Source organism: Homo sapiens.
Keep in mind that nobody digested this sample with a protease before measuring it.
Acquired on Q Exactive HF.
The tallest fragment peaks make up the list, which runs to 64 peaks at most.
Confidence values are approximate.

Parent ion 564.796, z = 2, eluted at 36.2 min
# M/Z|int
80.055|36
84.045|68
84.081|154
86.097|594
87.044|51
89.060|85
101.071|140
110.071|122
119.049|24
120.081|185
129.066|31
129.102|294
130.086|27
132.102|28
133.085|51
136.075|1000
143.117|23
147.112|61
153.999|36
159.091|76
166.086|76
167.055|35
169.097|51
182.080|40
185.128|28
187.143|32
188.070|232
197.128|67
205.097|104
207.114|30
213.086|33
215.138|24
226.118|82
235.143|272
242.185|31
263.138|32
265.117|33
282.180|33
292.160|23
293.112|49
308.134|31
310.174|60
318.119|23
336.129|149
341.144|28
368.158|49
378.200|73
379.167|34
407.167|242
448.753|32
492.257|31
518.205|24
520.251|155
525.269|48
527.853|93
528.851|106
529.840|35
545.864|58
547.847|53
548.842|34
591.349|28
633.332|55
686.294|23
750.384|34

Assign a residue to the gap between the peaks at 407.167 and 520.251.
The spacing of 113.084 matches leucine or isoleucine (L/I), whose residue mass is 113.084.

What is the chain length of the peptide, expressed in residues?
Peptide length = 9 residues.

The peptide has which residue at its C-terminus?
Tryptophan (W).

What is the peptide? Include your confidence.
(pyro)-QSHALLKYW (secure)

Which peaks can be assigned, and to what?
imm(Y)	136.075
imm(L/I)	86.097
b4+	407.167
b5+	520.251
imm(K-NH3)	84.081
b3+	336.129
imm(Q)	101.071
imm(H)	110.071
y1+	205.097
imm(W)	159.091
a1+	84.045
b6+	633.332
y2+	368.158
a5+	492.257
a3+	308.134
internal LK	242.185
internal AL	185.128
b3-H2O+	318.119

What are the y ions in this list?
y1 and y2.

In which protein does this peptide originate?
Ankyrin-2 (ANK2, Q01484), residues 3612 to 3620.

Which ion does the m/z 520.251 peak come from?
Identity of m/z 520.251: b5+ - the first 5 residues (QSHAL), charge 1+.

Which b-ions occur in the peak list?
b3, b4, b5 and b6.